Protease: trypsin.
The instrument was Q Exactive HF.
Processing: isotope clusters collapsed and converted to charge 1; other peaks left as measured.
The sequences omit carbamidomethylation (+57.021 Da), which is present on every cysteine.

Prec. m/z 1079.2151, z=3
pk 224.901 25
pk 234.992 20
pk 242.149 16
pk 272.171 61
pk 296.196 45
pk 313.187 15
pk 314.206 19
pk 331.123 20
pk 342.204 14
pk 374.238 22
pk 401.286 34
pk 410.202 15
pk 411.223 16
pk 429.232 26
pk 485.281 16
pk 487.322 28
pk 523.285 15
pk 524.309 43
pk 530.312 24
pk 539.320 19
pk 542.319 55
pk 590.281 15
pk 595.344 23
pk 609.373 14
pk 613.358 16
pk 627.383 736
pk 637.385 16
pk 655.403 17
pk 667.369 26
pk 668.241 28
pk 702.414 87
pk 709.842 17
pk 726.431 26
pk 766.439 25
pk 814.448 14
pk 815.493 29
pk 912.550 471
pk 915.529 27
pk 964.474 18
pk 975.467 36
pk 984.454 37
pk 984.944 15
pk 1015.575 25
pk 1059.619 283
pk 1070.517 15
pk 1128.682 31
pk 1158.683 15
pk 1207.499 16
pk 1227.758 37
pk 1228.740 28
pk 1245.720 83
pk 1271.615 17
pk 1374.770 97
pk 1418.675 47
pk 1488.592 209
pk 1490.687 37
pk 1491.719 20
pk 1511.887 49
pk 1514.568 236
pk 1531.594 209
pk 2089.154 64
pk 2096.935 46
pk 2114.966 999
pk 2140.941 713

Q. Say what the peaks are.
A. 374.238 is y3 +QVK; 487.322 is y4 +L; 702.414 is y7 +GSA; 815.493 is y8 +L; 912.550 is y9 +P; 1059.619 is y10 +F; 530.312 is y10++; 1158.683 is y11 +V; 1245.720 is y12 +S; 1374.770 is y13 +E; 314.206 is b3 +ISL; 542.319 is b5 +LD; 655.403 is b6 +L; 726.431 is b7 +A; 1271.615 is b12; 1418.675 is b13 +F; 627.383 is y6-H2O; 296.196 is b3-H2O; 524.309 is b5-H2O; 637.385 is b6-H2O; 313.187 is internal ALQ; 331.123 is internal SEN; 342.204 is internal LLD; 429.232 is internal SLLD; 539.320 is internal PLGSAL

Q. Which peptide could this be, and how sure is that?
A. ISLLDLADNDSNFSENIESVFPLGSALQVK
Match probability: 98%

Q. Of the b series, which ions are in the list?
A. b3, b5, b6, b7, b12 and b13.